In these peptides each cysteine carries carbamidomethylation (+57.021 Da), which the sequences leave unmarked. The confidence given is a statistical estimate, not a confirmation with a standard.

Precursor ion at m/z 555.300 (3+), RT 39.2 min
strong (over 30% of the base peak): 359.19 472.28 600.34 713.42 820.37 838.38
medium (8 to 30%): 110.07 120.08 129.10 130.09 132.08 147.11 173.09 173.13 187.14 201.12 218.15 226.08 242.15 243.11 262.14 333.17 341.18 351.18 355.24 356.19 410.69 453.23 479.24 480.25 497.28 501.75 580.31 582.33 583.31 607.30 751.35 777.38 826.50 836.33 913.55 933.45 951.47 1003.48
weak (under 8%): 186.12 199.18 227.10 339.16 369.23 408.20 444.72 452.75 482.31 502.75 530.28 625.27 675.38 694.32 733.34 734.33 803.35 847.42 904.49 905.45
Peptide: NVHGAQSGSILQLPDK (confidence 0.99)
Matched intensity: 70% | Protein match: Sialic acid-binding Ig-like lectin 10 (SIGLEC10, Q96LC7) | Position in protein: 525-540 | Protein's organism: Homo sapiens | Measured neutral mass: 1662.878 Da | Residues the ladder does not order: N1-H3
Interpreted peaks: y1 at 147.11, y2 at 262.14, y3 at 359.19, y4 at 472.28, y5 at 600.34, y6 at 713.42, y7 at 826.50, y8 at 913.55, b3 at 351.18, b4 at 408.20, b5 at 479.24, b6 at 607.30, b7 at 694.32, b8 at 751.35, b9 at 838.38, b10 at 951.47, y1-H2O at 129.10, y1-NH3 at 130.09, y3-H2O at 341.18, y5-H2O at 582.33, y5-NH3 at 583.31, b3-H2O at 333.17, b8-H2O at 733.34, b8-NH3 at 734.33, b9-H2O at 820.37, b9-H2O^2+ at 410.69, b10-H2O at 933.45, a2 at 186.12, internal-SI-CO at 173.13, internal-SI at 201.12, internal-LQ at 242.15, internal-ILQ at 355.24, imm H at 110.07

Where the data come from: Material from Homo sapiens was analysed. MS2 fragmentation method: HCD.